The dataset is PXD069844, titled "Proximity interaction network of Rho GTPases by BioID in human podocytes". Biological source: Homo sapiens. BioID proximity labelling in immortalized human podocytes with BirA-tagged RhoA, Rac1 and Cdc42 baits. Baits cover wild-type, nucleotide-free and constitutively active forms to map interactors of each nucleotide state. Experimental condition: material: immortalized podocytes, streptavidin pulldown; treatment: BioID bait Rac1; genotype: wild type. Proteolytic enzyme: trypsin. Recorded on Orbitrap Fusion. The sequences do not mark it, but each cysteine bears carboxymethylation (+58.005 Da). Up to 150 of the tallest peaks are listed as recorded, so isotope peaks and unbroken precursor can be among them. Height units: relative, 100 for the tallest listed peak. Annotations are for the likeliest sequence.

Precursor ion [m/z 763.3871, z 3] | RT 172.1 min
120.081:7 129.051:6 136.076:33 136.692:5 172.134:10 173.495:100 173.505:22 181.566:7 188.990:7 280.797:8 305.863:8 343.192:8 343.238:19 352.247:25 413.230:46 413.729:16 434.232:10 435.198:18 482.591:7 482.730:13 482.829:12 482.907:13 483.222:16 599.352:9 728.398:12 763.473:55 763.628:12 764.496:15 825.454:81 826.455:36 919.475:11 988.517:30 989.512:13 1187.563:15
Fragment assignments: [(343.24, "y3 +PVK"), (599.35, "y6 +GQA"), (728.40, "y7 +E"), (825.45, "y8 +P"), (413.23, "y8^2"), (988.52, "y9 +Y"), (1187.56, "b11"), (483.22, "internal PEGQA"), (136.08, "imm Y"), (413.73, "y8^2 isotope"), (826.46, "y8 isotope"), (989.51, "y9 isotope")]
Sequence: DGTVLCELINALYPEGQAPVK (prob. 90%)
Precursor mass error: -0.5 ppm; Intensity explained: 46%; Protein's organism: Homo sapiens; Precursor neutral mass: 2287.139 Da; Residues the ladder does not order: D1-A11, G16-A18, P19-K21